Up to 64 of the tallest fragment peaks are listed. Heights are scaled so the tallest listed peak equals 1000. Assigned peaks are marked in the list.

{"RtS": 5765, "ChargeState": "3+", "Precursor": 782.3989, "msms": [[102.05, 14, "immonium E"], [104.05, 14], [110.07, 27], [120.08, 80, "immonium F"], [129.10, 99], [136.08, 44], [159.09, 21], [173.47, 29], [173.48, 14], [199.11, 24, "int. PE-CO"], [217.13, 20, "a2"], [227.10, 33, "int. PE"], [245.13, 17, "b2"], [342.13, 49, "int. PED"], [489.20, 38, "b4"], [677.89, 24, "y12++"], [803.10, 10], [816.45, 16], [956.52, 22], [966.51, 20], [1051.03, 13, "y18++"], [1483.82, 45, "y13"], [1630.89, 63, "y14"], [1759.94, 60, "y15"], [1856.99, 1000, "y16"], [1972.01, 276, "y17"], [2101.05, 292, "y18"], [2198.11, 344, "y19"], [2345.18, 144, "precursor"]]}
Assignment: FPEDPEFEAVVRQAELAIER (probable, 90%)
Theoretical neutral mass: 2344.1699 Da
Precursor error: +2.1 ppm
Source protein: Phosphatidylinositol 4-kinase type 2-alpha (PI4K2A, Q9BTU6)
Location: 104-123
Protein's organism: Homo sapiens
Residues whose order the peaks leave open: A9-R20

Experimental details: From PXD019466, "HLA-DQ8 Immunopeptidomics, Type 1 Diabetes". Derived from Homo sapiens. Conditions of this sample: material: B lymphoblastoid cells (EBV-transformed), HLA-DQ8 immunopurified peptides; extract: anti-HLA-DQ immunoaffinity, acid elution. Digestion protocol: none (no protease). The peptides were measured on Orbitrap Fusion.